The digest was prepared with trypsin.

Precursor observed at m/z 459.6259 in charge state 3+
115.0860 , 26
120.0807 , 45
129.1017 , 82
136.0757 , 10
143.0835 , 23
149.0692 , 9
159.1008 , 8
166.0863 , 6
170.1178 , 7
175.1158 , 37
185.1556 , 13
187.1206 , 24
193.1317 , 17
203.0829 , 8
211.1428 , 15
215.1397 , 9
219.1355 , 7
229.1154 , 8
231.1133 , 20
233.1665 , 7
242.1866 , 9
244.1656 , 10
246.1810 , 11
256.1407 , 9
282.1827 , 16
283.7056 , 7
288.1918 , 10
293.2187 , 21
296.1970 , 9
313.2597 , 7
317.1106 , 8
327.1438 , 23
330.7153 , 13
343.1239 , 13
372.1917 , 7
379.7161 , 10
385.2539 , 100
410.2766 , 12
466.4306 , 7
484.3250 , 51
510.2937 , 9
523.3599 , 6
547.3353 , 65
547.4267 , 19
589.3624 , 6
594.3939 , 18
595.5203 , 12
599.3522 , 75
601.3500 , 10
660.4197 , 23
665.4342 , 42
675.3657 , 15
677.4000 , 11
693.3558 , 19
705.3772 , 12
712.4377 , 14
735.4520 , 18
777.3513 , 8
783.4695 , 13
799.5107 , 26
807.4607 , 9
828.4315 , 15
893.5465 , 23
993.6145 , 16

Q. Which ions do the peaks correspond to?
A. y1 175.1158; y3 385.2539; y3 2+ 193.1317; y4 484.3250; y5 599.3522; y6 712.4377; y7 783.4695; y9 993.6145; b2 143.0835; b6 594.3939; b7 665.4342; b9 893.5465; a2 115.0860; PIA internal 282.1827; ALKP internal 410.2766; PIALD internal 510.2937

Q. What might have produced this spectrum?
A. AALKPIALDVPLR, 99%

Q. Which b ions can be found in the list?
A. b2, b6, b7 and b9.

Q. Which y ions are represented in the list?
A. y1, y3, y4, y5, y6, y7 and y9.

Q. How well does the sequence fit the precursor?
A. The calculated m/z is 459.6257, so the error is +0.5 ppm.